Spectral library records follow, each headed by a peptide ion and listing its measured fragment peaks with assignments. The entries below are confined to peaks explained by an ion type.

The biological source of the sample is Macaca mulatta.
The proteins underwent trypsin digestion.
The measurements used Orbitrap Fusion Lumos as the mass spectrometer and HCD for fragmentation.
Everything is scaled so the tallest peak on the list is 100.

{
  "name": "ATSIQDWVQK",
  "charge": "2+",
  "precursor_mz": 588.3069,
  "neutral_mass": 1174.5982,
  "mz": [129.102, 130.086, 145.097, 147.113, 155.082, 159.092, 173.092, 173.129, 189.087, 201.124, 228.135, 242.114, 244.093, 257.161, 258.146, 260.125, 275.172, 302.114, 329.183, 355.199, 357.177, 374.241, 393.202, 401.183, 402.206, 430.173, 444.211, 458.749, 493.260, 529.241, 560.321, 579.304, 658.315, 675.348, 785.392, 786.381, 803.406, 916.490, 985.508, 986.499, 1003.521, 1104.576],
  "intensity": [8, 8, 37, 18, 14, 3, 28, 43, 3, 10, 3, 42, 5, 12, 16, 4, 23, 5, 3, 10, 3, 20, 6, 4, 6, 9, 4, 4, 3, 8, 24, 3, 4, 47, 12, 39, 100, 30, 4, 6, 73, 3],
  "assignment": ["y1-H2O", "y1-NH3", "a2", "y1", "b2-H2O", "immonium W", "b2", "int SI-CO", "int TS", "int SI", "int VQ", "b3-H2O", "int QD", "y2-H2O", "y2-NH3", "b3", "y2", "int DW", "int SIQ", "b4-H2O", "int IQD", "y3", "y6-H2O++", "int DWV", "y6++", "int QDW", "int SIQD", "y7++", "y8-H2O++", "int QDWV", "y4", "prec-H2O++", "y5-NH3", "y5", "y6-H2O", "y6-NH3", "y6", "y7", "y8-H2O", "y8-NH3", "y8", "y9"]
}
Conf.: 0.99